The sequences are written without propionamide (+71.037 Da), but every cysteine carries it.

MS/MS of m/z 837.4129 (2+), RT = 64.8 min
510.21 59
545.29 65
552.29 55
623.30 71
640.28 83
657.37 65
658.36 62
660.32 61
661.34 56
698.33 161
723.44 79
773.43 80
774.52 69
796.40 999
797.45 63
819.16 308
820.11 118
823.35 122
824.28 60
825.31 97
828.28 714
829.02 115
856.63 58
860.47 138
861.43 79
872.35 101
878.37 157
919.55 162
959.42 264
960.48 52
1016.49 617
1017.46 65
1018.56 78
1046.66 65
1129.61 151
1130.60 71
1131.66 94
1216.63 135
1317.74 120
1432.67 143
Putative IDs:
1) QLSESLGYPFFTER, probability 99%
PTMs: none; Monoisotopic mass: 1672.8097 Da; Mass error: +0.9 ppm; Matched intensity: 67%; Observed mass: 1672.811 Da; Residues whose order the peaks leave open: S3-E4, P9-F10, F11-R14
Fragment annotation: 552.29 -> y4; 796.40 -> y6; 959.42 -> y7; 1016.49 -> y8; 1129.61 -> y9; 1216.63 -> y10; 1432.67 -> y12; 773.43 -> y13²⁺; 545.29 -> b5; 658.36 -> b6; 878.37 -> b8; 640.28 -> b6-H2O; 698.33 -> b7-NH3; 860.47 -> b8-H2O; 828.28 -> precursor-H2O²⁺; 797.45 -> y6 13C; 960.48 -> y7 13C; 1017.46 -> y8 13C; 1130.60 -> y9 13C

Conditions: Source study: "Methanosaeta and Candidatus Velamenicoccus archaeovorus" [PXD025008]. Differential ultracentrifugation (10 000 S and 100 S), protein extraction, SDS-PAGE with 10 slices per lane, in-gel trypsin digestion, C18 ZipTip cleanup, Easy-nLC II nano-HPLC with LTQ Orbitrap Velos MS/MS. Experimental condition: run type: fraction series; organism: Methanosaeta and Candidatus Velamenicoccus archaeovorus (enrichment culture); material: cells; medium: methanogenic medium with limonene as carbon source; extract: 10 000 S pellet (10kS cells); fraction: gel slice 02. enzyme=trypsin. MS2 spectra: CID, acquired on LTQ Orbitrap Velos. Fragments were measured at unit resolution, so match them within 0.5 m/z.